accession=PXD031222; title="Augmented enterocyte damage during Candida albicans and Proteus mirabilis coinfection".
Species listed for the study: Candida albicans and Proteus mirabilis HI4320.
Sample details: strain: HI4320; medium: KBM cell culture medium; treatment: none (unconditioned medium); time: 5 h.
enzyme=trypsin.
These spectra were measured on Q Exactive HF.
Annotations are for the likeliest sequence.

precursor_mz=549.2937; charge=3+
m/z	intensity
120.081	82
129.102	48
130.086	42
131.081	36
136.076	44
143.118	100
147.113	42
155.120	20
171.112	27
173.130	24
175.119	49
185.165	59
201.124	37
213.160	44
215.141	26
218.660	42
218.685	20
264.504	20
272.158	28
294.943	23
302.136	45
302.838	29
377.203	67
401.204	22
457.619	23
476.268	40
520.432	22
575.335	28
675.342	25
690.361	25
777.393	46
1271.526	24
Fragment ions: y1-H2O = 129.10; y1-NH3 = 130.09; a2 = 143.12; y1 = 147.11; b2 = 171.11; a3 = 272.16; y3 = 377.20; b4 = 401.20; y4 = 476.27; y5 = 575.34; y6 = 690.36; y7 = 777.39
Proposed sequence: GLETQAGVISDVVTEK - near certain
Molecular formula: C70H120N18O27
Calculated monoisotopic mass: 1644.8570 Da
Precursor error: +1.4 ppm
Backbone bonds with an ion: 8 of 15
Organism: Proteus mirabilis
Measured neutral mass: 1644.859 Da
Residues whose order the peaks leave open: G1-L2, E3-T4, Q5-I9, T14-E15